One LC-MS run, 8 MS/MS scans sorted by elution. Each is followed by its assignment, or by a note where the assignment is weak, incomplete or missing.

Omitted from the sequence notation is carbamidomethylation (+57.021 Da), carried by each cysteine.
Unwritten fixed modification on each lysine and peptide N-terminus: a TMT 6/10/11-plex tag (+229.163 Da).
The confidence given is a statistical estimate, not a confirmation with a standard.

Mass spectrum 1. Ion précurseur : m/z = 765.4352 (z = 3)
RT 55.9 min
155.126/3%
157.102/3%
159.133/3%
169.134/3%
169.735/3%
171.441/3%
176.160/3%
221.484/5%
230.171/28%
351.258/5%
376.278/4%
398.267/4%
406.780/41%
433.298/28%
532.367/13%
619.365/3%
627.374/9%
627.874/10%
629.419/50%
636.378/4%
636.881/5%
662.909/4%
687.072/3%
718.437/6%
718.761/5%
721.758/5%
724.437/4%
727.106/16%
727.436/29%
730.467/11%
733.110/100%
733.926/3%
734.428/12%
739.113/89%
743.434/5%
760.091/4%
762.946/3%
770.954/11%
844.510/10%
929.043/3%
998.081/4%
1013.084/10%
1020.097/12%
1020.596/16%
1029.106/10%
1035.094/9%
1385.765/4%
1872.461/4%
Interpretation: KRS(+79.97)PTENVNTPVGK (near certain)
Chemical formula: C88[13C]12H172N24[15N]3O31P
Precursor mass error: +3.2 ppm
Source protein: MAP kinase-activating death domain protein (Madd, Q80U28)
Protein positions: 1056-1069
Annotated peaks:
155.126/3% "none"
157.102/3% "none"
159.133/3% "none"
169.134/3% "none"
169.735/3% "none"
171.441/3% "none"
176.160/3% "none"
221.484/5% "none"
230.171/28% "cleaved tag"
351.258/5% "none"
376.278/4% "y1"
398.267/4% "none"
406.780/41% "b3-H3PO4(2+)"
433.298/28% "y2"
532.367/13% "y3"
619.365/3% "none"
627.374/9% "b7-H3PO4(2+)"
627.874/10% "b7-H3PO4(2+)+i"
629.419/50% "y4"
636.378/4% "none"
636.881/5% "none"
662.909/4% "none"
687.072/3% "none"
718.437/6% "none"
718.761/5% "none"
721.758/5% "none"
724.437/4% "none"
727.106/16% "none"
727.436/29% "none"
730.467/11% "y5"
733.110/100% "none"
733.926/3% "b9-H3PO4(2+)"
734.428/12% "none"
739.113/89% "none"
743.434/5% "none"
760.091/4% "none"
762.946/3% "none"
770.954/11% "none"
844.510/10% "y6"
929.043/3% "none"
998.081/4% "none"
1013.084/10% "none"
1020.097/12% "none"
1020.596/16% "none"
1029.106/10% "none"
1035.094/9% "none"
1385.765/4% "none"
1872.461/4% "none"

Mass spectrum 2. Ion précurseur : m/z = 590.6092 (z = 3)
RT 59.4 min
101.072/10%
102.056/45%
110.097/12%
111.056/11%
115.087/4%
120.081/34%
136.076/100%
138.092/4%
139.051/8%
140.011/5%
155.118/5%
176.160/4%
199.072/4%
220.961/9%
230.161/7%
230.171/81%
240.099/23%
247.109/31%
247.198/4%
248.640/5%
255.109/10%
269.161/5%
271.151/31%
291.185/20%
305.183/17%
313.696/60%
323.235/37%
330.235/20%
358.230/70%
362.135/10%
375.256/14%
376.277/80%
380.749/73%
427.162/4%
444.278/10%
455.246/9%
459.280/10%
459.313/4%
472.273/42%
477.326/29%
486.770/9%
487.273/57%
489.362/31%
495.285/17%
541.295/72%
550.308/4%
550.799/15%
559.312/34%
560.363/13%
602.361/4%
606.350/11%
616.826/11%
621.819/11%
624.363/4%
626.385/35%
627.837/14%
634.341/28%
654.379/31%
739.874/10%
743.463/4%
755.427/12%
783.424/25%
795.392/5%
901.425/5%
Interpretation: QEFS(+79.97)SEEM(+15.99)TK (toss-up) / QEFSS(+79.97)EEM(+15.99)TK (toss-up)
Annotated peaks, taking the likeliest candidate:
101.072/10% "immonium Q"
102.056/45% "immonium E"
110.097/12% "none"
111.056/11% "none"
115.087/4% "none"
120.081/34% "immonium F"
136.076/100% "none"
138.092/4% "none"
139.051/8% "none"
140.011/5% "none"
155.118/5% "none"
176.160/4% "none"
199.072/4% "none"
220.961/9% "none"
230.161/7% "y2-H2O(2+)"
230.171/81% "cleaved tag"
240.099/23% "none"
247.109/31% "none"
247.198/4% "none"
248.640/5% "none"
255.109/10% "none"
269.161/5% "none"
271.151/31% "none"
291.185/20% "none"
305.183/17% "none"
313.696/60% "none"
323.235/37% "none"
330.235/20% "a1"
358.230/70% "b1"
362.135/10% "none"
375.256/14% "none"
376.277/80% "y1"
380.749/73% "none"
427.162/4% "none"
444.278/10% "none"
455.246/9% "none"
459.280/10% "a2"
459.313/4% "y2-H2O"
472.273/42% "none"
477.326/29% "y2"
486.770/9% "none"
487.273/57% "b2"
489.362/31% "none"
495.285/17% "none"
541.295/72% "none"
550.308/4% "none"
550.799/15% "none"
559.312/34% "none"
560.363/13% "y3-CH4SO"
602.361/4% "none"
606.350/11% "a3"
616.826/11% "none"
621.819/11% "none"
624.363/4% "y3"
626.385/35% "none"
627.837/14% "none"
634.341/28% "b3"
654.379/31% "none"
739.874/10% "none"
743.463/4% "none"
755.427/12% "none"
783.424/25% "none"
795.392/5% "none"
901.425/5% "none"

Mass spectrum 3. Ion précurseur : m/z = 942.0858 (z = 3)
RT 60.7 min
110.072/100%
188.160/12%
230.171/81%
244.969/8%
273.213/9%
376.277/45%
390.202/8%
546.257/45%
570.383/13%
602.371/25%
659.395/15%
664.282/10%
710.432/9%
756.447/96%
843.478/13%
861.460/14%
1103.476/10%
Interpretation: CSS(+79.97)PVDMDHSNAEGGQSPGPEK (likely) / CS(+79.97)SPVDMDHSNAEGGQSPGPEK (long shot)
Source protein: Serine/threonine-protein phosphatase 6 regulatory subunit 2 (Ppp6r2, Q8R3Q2)
Protein positions: 744-765
Annotated peaks, taking the likeliest candidate:
110.072/100% "immonium H"
188.160/12% "none"
230.171/81% "cleaved tag"
244.969/8% "none"
273.213/9% "none"
376.277/45% "y1"
390.202/8% "b1"
546.257/45% "b3-H3PO4"
570.383/13% "none"
602.371/25% "y3"
659.395/15% "y4"
664.282/10% "b10-H3PO4(2+)"
710.432/9% "none"
756.447/96% "y5"
843.478/13% "y6"
861.460/14% "none"
1103.476/10% "b8-H3PO4"

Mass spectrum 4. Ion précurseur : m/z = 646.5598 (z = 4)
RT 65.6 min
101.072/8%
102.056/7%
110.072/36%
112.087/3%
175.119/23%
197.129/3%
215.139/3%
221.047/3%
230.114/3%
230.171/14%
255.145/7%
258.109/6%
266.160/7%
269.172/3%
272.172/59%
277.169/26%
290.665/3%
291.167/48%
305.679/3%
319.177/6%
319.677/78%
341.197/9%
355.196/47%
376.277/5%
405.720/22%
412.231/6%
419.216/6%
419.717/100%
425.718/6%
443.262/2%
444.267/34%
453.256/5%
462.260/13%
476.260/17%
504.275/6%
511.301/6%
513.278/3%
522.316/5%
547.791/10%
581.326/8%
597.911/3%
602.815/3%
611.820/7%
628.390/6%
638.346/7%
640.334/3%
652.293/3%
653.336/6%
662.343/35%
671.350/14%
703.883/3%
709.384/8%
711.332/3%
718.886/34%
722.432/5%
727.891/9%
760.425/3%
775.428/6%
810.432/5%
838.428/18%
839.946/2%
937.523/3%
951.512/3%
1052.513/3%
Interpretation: VDHGAEIITQS(+79.97)PSRSSVAS(+79.97)PR (likely) / VDHGAEIIT(+79.97)QSPSRSSVAS(+79.97)PR (long shot) / VDHGAEIITQSPSRSS(+79.97)VAS(+79.97)PR (long shot)
Source protein: Microtubule-associated protein 2 (Map2, P20357)
Protein positions: 1773-1793
Annotated peaks, taking the likeliest candidate:
101.072/8% "immonium Q"
102.056/7% "immonium E"
110.072/36% "immonium H"
112.087/3% "immonium R-NH3"
175.119/23% "y1"
197.129/3% "int(IT-H2O)"
215.139/3% "int(IT)"
221.047/3% "none"
230.114/3% "int(TQ)"
230.171/14% "cleaved tag"
255.145/7% "y2-NH3"
258.109/6% "int(GAE)"
266.160/7% "none"
269.172/3% "none"
272.172/59% "y2"
277.169/26% "none"
290.665/3% "none"
291.167/48% "b3(2+)"
305.679/3% "none"
319.177/6% "none"
319.677/78% "b4(2+)"
341.197/9% "y3-H3PO4"
355.196/47% "b5(2+)"
376.277/5% "none"
405.720/22% "none"
412.231/6% "y4-H3PO4"
419.216/6% "none"
419.717/100% "b6(2+)"
425.718/6% "none"
443.262/2% "none"
444.267/34% "b2"
453.256/5% "none"
462.260/13% "none"
476.260/17% "b7(2+)"
504.275/6% "none"
511.301/6% "y5-H3PO4"
513.278/3% "y10-H3PO4(2+)"
522.316/5% "none"
547.791/10% "none"
581.326/8% "b3"
597.911/3% "none"
602.815/3% "none"
611.820/7% "none"
628.390/6% "none"
638.346/7% "b4"
640.334/3% "none"
652.293/3% "none"
653.336/6% "none"
662.343/35% "none"
671.350/14% "none"
703.883/3% "none"
709.384/8% "b5"
711.332/3% "y13-H3PO4(2+)"
718.886/34% "none"
722.432/5% "none"
727.891/9% "none"
760.425/3% "none"
775.428/6% "none"
810.432/5% "a6"
838.428/18% "b6"
839.946/2% "none"
937.523/3% "none"
951.512/3% "b7"
1052.513/3% "none"

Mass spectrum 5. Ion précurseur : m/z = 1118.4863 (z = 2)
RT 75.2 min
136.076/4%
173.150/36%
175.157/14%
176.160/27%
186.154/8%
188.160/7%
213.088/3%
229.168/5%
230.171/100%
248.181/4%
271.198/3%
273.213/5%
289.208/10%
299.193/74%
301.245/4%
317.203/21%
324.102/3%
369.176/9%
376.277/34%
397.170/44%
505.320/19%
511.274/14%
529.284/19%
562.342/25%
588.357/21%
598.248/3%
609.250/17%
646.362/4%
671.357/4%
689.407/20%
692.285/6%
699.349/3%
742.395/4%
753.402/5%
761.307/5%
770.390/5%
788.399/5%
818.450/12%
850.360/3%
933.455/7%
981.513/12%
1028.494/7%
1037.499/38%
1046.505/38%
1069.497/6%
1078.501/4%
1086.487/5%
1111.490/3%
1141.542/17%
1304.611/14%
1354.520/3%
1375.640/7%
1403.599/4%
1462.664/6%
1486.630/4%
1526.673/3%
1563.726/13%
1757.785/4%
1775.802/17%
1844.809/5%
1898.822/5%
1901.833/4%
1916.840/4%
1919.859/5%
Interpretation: S(+79.97)PDTSAYCYETM(+15.99)EK (near certain)
Chemical formula: C86[13C]8H145N18[15N]2O36PS2
Precursor mass error: +2.8 ppm
Source protein: Microtubule-associated protein 1B (Map1b, P14873)
Protein positions: 2030-2043
Annotated peaks:
136.076/4% "immonium Y"
173.150/36% "none"
175.157/14% "none"
176.160/27% "none"
186.154/8% "none"
188.160/7% "none"
213.088/3% "none"
229.168/5% "none"
230.171/100% "cleaved tag"
248.181/4% "none"
271.198/3% "none"
273.213/5% "none"
289.208/10% "none"
299.193/74% "none"
301.245/4% "none"
317.203/21% "none"
324.102/3% "none"
369.176/9% "a1"
376.277/34% "y1"
397.170/44% "b1"
505.320/19% "y2"
511.274/14% "b3-H3PO4"
529.284/19% "none"
562.342/25% "none"
588.357/21% "y3-CH4SO"
598.248/3% "none"
609.250/17% "b3"
646.362/4% "none"
671.357/4% "none"
689.407/20% "y4-CH4SO"
692.285/6% "b4-H2O"
699.349/3% "b5-H3PO4"
742.395/4% "none"
753.402/5% "y4"
761.307/5% "none"
770.390/5% "b6-H3PO4"
788.399/5% "none"
818.450/12% "y5-CH4SO"
850.360/3% "b6-H2O"
933.455/7% "b7-H3PO4"
981.513/12% "y6-CH4SO"
1028.494/7% "none"
1037.499/38% "none"
1046.505/38% "none"
1069.497/6% "parent-H3PO4(2+)"
1078.501/4% "none"
1086.487/5% "parent-CH4SO(2+)"
1111.490/3% "none"
1141.542/17% "y7-CH4SO"
1304.611/14% "y8-CH4SO"
1354.520/3% "b9"
1375.640/7% "y9-CH4SO"
1403.599/4% "none"
1462.664/6% "none"
1486.630/4% "b11-H3PO4"
1526.673/3% "y10"
1563.726/13% "y11-CH4SO"
1757.785/4% "none"
1775.802/17% "y13-CH4SO"
1844.809/5% "none"
1898.822/5% "none"
1901.833/4% "none"
1916.840/4% "none"
1919.859/5% "none"

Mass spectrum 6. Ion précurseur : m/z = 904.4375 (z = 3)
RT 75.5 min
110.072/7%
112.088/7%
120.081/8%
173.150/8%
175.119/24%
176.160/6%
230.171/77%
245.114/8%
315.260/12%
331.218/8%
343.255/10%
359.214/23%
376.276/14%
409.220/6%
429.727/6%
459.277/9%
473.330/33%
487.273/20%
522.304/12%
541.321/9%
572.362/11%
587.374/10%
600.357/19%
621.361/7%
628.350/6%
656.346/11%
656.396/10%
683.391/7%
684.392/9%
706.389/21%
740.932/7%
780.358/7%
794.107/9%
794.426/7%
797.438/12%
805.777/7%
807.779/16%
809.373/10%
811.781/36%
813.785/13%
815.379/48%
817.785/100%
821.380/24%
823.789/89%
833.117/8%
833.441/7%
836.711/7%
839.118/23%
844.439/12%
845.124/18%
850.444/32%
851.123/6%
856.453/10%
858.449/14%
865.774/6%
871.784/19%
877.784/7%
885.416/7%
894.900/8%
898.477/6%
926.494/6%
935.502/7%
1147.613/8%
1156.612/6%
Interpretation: EQLM(+15.99)NSS(+79.97)LGSGTASLRS(+79.97)NPK (long shot) / EQLM(+15.99)NS(+79.97)SLGSGTASLRS(+79.97)NPK (long shot) / EQLM(+15.99)NSSLGS(+79.97)GTASLRS(+79.97)NPK (long shot) / EQLM(+15.99)NSS(+79.97)LGSGTAS(+79.97)LRSNPK (long shot)
Annotated peaks, taking the likeliest candidate:
110.072/7% "none"
112.088/7% "immonium R-NH3"
120.081/8% "none"
173.150/8% "none"
175.119/24% "none"
176.160/6% "none"
230.171/77% "cleaved tag"
245.114/8% "none"
315.260/12% "none"
331.218/8% "a1"
343.255/10% "none"
359.214/23% "b1"
376.276/14% "y1"
409.220/6% "none"
429.727/6% "none"
459.277/9% "a2"
473.330/33% "y2"
487.273/20% "b2"
522.304/12% "none"
541.321/9% "none"
572.362/11% "a3"
587.374/10% "y3"
600.357/19% "b3"
621.361/7% "y10-H3PO4(2+)"
628.350/6% "none"
656.346/11% "none"
656.396/10% "y4-H3PO4"
683.391/7% "b4-CH4SO"
684.392/9% "none"
706.389/21% "none"
740.932/7% "none"
780.358/7% "none"
794.107/9% "none"
794.426/7% "none"
797.438/12% "b5-CH4SO"
805.777/7% "none"
807.779/16% "none"
809.373/10% "none"
811.781/36% "none"
813.785/13% "none"
815.379/48% "none"
817.785/100% "none"
821.380/24% "none"
823.789/89% "none"
833.117/8% "none"
833.441/7% "none"
836.711/7% "none"
839.118/23% "none"
844.439/12% "none"
845.124/18% "none"
850.444/32% "none"
851.123/6% "none"
856.453/10% "none"
858.449/14% "none"
865.774/6% "none"
871.784/19% "parent-H3PO4(3+)"
877.784/7% "none"
885.416/7% "none"
894.900/8% "none"
898.477/6% "none"
926.494/6% "none"
935.502/7% "none"
1147.613/8% "none"
1156.612/6% "none"

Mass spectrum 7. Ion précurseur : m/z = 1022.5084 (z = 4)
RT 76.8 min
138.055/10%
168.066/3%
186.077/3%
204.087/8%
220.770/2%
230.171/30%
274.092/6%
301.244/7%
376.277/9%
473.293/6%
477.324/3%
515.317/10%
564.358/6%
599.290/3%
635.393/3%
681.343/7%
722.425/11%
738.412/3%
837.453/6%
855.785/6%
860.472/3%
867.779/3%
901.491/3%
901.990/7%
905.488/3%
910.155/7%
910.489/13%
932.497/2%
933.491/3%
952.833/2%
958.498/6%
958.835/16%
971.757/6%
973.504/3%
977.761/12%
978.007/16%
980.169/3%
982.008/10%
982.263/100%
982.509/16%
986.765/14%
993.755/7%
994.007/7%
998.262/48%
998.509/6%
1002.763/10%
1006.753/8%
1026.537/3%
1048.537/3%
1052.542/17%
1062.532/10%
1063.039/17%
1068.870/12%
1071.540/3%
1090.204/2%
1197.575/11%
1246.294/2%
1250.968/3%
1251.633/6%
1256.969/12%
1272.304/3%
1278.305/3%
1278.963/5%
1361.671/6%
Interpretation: ERPGS(+79.97)TGEGDLVSLRENDM(+15.99)KPPDNTDSASTK (toss-up) / ERPGST(+79.97)GEGDLVSLRENDM(+15.99)KPPDNTDSASTK (long shot)
Source protein: G protein-regulated inducer of neurite outgrowth 1 (Gprin1, Q3UNH4)
Protein positions: 215-245
Annotated peaks, taking the likeliest candidate:
138.055/10% "none"
168.066/3% "none"
186.077/3% "none"
204.087/8% "none"
220.770/2% "none"
230.171/30% "cleaved tag"
274.092/6% "none"
301.244/7% "none"
376.277/9% "y1"
473.293/6% "none"
477.324/3% "y2"
515.317/10% "b2"
564.358/6% "y3"
599.290/3% "b10-H3PO4(2+)"
635.393/3% "y4"
681.343/7% "y11(2+)"
722.425/11% "y5"
738.412/3% "b5-H3PO4"
837.453/6% "y6"
855.785/6% "none"
860.472/3% "none"
867.779/3% "none"
901.491/3% "y13-CH4SO(2+)"
901.990/7% "none"
905.488/3% "none"
910.155/7% "none"
910.489/13% "none"
932.497/2% "none"
933.491/3% "y13(2+)"
952.833/2% "none"
958.498/6% "none"
958.835/16% "none"
971.757/6% "none"
973.504/3% "none"
977.761/12% "none"
978.007/16% "none"
980.169/3% "none"
982.008/10% "y14-H2O(2+)"
982.263/100% "none"
982.509/16% "y14-H2O(2+)+i"
986.765/14% "none"
993.755/7% "none"
994.007/7% "none"
998.262/48% "none"
998.509/6% "none"
1002.763/10% "none"
1006.753/8% "none"
1026.537/3% "none"
1048.537/3% "none"
1052.542/17% "y8"
1062.532/10% "b18-H3PO4(2+)"
1063.039/17% "b18-H3PO4(2+)+i"
1068.870/12% "none"
1071.540/3% "none"
1090.204/2% "none"
1197.575/11% "b10-H3PO4"
1246.294/2% "none"
1250.968/3% "none"
1251.633/6% "none"
1256.969/12% "none"
1272.304/3% "none"
1278.305/3% "none"
1278.963/5% "none"
1361.671/6% "y11"

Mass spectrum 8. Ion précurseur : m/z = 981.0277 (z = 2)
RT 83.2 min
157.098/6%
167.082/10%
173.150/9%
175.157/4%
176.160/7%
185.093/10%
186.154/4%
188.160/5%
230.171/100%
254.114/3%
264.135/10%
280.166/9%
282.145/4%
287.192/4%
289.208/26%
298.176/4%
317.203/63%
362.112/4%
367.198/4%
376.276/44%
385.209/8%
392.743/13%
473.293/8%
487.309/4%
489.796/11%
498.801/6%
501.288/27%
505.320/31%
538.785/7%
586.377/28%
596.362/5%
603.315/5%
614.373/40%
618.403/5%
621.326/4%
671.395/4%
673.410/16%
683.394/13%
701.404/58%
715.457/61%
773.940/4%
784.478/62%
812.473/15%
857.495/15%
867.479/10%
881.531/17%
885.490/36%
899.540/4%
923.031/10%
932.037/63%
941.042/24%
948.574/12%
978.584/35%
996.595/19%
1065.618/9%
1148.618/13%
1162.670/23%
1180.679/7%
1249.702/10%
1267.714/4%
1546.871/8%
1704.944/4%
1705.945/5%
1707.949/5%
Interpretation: SPSLSPSPPS(+79.97)PIEK (near certain)
Chemical formula: C79[13C]8H144N17[15N]2O29P
Precursor mass error: +4.3 ppm
Source protein: Microtubule-associated protein 1B (Map1b, P14873)
Protein positions: 1251-1264
Annotated peaks:
157.098/6% "int(PS-CO)"
167.082/10% "int(PS-H2O)"
173.150/9% "none"
175.157/4% "none"
176.160/7% "none"
185.093/10% "int(PS)"
186.154/4% "none"
188.160/5% "none"
230.171/100% "cleaved tag"
254.114/3% "none"
264.135/10% "int(PSP-H2O)"
280.166/9% "int(PSL-H2O)"
282.145/4% "int(PSP)"
287.192/4% "none"
289.208/26% "a1"
298.176/4% "int(PSL)"
317.203/63% "b1"
362.112/4% "int(PPS(+79.97))"
367.198/4% "none"
376.276/44% "y1"
385.209/8% "int(PSLS)"
392.743/13% "none"
473.293/8% "a3"
487.309/4% "y2-H2O"
489.796/11% "y7-H3PO4(2+)"
498.801/6% "none"
501.288/27% "b3"
505.320/31% "y2"
538.785/7% "y7(2+)"
586.377/28% "a4"
596.362/5% "b4-H2O"
603.315/5% "none"
614.373/40% "b4"
618.403/5% "y3"
621.326/4% "none"
671.395/4% "none"
673.410/16% "a5"
683.394/13% "b5-H2O"
701.404/58% "b5"
715.457/61% "y4"
773.940/4% "y13-H3PO4(2+)"
784.478/62% "y5-H3PO4"
812.473/15% "none"
857.495/15% "a7"
867.479/10% "b7-H2O"
881.531/17% "y6-H3PO4"
885.490/36% "b7"
899.540/4% "none"
923.031/10% "none"
932.037/63% "parent-H3PO4(2+)"
941.042/24% "none"
948.574/12% "none"
978.584/35% "y7-H3PO4"
996.595/19% "none"
1065.618/9% "y8-H3PO4"
1148.618/13% "b10-H3PO4"
1162.670/23% "y9-H3PO4"
1180.679/7% "none"
1249.702/10% "y10-H3PO4"
1267.714/4% "none"
1546.871/8% "y13-H3PO4"
1704.944/4% "none"
1705.945/5% "none"
1707.949/5% "none"

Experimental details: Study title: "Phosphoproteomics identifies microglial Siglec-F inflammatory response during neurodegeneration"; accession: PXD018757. Material from Mus musculus was analysed. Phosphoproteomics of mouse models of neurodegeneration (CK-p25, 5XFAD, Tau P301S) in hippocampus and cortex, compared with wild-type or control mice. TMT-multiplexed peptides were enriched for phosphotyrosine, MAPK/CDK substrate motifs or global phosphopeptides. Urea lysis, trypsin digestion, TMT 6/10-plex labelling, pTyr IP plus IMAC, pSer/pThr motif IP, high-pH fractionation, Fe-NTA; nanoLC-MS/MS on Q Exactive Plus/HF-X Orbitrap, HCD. The sample: method: TMT labelled, phosphopeptide enrichment, LC-MS/MS. The proteins were cleaved with trypsin. MS/MS fragmentation: HCD.